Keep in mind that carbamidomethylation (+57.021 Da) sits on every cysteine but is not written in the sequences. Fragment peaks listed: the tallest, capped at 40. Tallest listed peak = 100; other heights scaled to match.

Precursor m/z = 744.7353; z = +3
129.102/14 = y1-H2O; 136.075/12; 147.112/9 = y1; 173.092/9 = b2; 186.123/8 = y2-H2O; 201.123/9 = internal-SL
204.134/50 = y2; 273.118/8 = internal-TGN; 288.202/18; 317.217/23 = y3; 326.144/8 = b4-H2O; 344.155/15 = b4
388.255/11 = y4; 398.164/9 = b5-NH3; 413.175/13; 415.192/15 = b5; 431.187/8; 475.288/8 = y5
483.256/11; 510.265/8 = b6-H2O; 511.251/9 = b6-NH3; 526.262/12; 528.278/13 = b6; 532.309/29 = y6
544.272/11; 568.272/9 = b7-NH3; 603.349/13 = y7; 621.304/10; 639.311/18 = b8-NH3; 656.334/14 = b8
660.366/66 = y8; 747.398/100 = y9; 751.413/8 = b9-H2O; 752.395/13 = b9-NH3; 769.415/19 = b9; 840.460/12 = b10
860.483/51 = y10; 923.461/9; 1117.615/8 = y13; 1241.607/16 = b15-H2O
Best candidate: ATGNALGAIASTSGSLLSGAGSAIGK [near certain]
Elemental formula: C93H162N28O35; Theoretical neutral mass: 2231.1757 Da; Precursor mass error: +3.7 ppm; Intensity explained: 85%; Backbone bonds with an ion: 18 of 25

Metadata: The protein sample was treated with trypsin for digestion. How were the spectra acquired? On Q Exactive, using HCD.